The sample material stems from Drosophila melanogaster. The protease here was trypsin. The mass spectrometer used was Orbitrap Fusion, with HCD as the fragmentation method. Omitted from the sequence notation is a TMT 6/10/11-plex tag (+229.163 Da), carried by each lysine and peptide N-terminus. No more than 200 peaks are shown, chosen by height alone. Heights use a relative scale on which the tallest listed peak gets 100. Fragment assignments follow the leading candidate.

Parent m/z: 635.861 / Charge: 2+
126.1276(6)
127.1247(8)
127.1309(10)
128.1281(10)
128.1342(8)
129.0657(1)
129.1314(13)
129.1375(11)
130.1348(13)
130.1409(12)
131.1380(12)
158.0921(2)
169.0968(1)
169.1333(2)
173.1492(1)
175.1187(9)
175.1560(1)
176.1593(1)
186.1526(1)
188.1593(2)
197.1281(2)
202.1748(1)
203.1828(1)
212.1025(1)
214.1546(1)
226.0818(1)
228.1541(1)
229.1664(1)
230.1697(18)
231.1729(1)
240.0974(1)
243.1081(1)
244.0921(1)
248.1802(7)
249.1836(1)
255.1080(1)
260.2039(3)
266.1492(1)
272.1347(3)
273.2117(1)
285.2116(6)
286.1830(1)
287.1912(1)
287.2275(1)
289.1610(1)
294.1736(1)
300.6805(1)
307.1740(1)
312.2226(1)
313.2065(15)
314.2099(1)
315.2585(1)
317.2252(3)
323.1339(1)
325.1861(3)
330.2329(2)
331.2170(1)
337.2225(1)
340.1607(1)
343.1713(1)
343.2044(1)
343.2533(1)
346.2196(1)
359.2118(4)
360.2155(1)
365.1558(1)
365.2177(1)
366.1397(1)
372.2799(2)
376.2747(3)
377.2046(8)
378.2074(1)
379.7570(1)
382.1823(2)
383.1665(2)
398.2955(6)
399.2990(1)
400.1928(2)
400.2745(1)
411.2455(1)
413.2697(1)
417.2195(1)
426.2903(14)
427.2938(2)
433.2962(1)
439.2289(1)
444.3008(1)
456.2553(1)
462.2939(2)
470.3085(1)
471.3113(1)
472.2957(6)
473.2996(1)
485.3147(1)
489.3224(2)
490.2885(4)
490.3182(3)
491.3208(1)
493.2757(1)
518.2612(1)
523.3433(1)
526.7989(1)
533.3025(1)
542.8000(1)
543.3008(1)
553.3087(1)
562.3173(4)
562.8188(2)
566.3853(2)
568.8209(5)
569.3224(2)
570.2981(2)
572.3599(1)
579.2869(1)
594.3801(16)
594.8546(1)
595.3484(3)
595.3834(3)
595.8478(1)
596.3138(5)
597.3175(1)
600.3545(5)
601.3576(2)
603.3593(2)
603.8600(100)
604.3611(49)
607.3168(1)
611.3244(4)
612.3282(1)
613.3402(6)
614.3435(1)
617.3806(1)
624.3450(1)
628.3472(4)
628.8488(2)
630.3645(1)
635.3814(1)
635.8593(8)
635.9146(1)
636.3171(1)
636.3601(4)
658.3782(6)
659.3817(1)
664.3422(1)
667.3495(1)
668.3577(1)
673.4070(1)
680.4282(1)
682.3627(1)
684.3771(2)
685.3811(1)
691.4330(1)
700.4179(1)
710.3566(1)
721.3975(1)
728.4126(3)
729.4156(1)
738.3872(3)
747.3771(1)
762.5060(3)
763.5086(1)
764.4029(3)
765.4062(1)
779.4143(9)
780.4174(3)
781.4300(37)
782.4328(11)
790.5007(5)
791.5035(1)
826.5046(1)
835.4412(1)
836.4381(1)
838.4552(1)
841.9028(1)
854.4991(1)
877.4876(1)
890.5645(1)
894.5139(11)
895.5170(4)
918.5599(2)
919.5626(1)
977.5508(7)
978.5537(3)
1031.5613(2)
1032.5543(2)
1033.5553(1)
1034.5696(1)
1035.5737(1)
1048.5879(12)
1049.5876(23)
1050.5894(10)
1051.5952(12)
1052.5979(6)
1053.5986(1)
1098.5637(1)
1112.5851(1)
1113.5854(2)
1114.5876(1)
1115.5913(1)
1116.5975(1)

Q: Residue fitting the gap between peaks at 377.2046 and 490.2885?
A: It works out to 113.0839, which fits leucine or isoleucine (L/I) (residue mass 113.0841).

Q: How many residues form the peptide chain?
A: Residue count: 9.

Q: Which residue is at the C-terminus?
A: R, arginine.

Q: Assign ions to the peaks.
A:
mz,ion
175.12,y1 +R
289.16,y2 +N
417.22,y3 +Q
613.34,y5 +PV
307.17,y5^2
684.38,y6 +A
781.43,y7 +P
894.51,y8 +L
377.20,b1 +M(+15.99)
490.29,b2 +L
658.38,b4 +PA
854.50,b6 +PV
158.09,y1-NH3
272.13,y2-NH3
400.19,y3-NH3
596.31,y5-NH3
667.35,y6-NH3
764.40,y7-NH3
877.49,y8-NH3
426.29,b2-CH4SO
523.34,b3-CH4SO
594.38,b4-CH4SO
691.43,b5-CH4SO
790.50,b6-CH4SO
918.56,b7-CH4SO
462.29,a2
826.50,a6
603.86,parent-CH4SO^2
635.86,parent^2
266.15,int PAP
325.19,int PVQ
365.22,int PAPV
439.23,int PVQN
493.28,int PAPVQ
607.32,int PAPVQN
230.17,intact tag
126.13,reporter ion
127.12,reporter ion
127.13,reporter ion
128.13,reporter ion
128.13,reporter ion
129.13,reporter ion
129.14,reporter ion
130.13,reporter ion
130.14,reporter ion
131.14,reporter ion
231.17,intact tag isotope
378.21,b1 isotope
427.29,b2-CH4SO isotope
595.38,b4-CH4SO isotope
597.32,y5-NH3 isotope
604.36,parent-CH4SO^2 isotope
614.34,y5 isotope
636.36,parent^2 isotope
659.38,b4 isotope
685.38,y6 isotope
765.41,y7-NH3 isotope
782.43,y7 isotope
791.50,b6-CH4SO isotope
895.52,y8 isotope
919.56,b7-CH4SO isotope

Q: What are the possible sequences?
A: M(+15.99)LPAPVQNR (confidence 0.99)

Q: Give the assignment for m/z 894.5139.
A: The m/z 894.5139 peak is y8, meaning the last 8 residues (LPAPVQNR), charge 1+.